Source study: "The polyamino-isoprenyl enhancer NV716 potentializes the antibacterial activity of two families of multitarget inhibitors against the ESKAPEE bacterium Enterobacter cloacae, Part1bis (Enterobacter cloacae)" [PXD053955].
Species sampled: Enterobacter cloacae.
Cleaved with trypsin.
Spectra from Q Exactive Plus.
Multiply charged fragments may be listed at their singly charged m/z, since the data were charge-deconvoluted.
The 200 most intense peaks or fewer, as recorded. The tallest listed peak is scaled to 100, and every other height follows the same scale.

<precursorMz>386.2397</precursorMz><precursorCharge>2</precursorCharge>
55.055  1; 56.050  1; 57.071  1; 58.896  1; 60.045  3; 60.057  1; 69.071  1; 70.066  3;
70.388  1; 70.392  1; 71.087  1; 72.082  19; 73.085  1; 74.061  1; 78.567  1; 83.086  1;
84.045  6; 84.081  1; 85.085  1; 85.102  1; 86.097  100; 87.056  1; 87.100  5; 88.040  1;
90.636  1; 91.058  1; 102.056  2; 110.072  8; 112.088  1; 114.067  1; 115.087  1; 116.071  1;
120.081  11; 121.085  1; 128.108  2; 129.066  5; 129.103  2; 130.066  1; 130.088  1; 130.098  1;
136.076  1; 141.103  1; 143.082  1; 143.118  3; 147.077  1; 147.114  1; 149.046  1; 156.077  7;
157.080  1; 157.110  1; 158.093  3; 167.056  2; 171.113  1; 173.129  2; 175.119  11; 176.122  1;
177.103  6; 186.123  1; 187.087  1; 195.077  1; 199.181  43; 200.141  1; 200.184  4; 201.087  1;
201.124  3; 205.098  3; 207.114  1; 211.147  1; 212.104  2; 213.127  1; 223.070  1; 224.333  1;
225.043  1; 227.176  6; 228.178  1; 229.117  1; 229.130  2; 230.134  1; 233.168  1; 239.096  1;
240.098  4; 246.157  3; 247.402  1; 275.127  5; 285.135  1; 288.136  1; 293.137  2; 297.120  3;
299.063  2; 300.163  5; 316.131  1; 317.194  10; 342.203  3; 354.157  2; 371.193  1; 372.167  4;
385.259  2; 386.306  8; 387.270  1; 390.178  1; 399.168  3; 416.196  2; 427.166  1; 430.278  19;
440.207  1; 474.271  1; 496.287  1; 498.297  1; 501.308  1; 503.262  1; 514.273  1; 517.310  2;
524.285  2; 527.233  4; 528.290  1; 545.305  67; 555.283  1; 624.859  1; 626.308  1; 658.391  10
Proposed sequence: LIDLAAR
Est. probability: 0.99
Modified residues: none
Chemical formula: C34H62N10O10
Intensity explained: 63%
Bond coverage: 6 of 6
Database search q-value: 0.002
Measured neutral mass: 770.465 Da
Ions assigned:
y1: 175.119
y2: 246.157
y3: 317.194
y4: 430.278
y5: 545.305
y6: 658.391
b2: 227.176
b3: 342.203
y1-H2O: 157.110
y1-NH3: 158.093
y2-NH3: 229.130
a2: 199.181
int(AA-CO): 115.087
int(AA): 143.082
int(ID-CO): 201.124
int(ID): 229.117
int(DLAA): 371.193
imm. L/I: 86.097
imm. D: 88.040
imm. R-NH3: 112.088
imm. L/I 13C: 87.100
y1 13C: 176.122
a2 13C: 200.184
b2 13C: 228.178
y2-NH3 13C: 230.134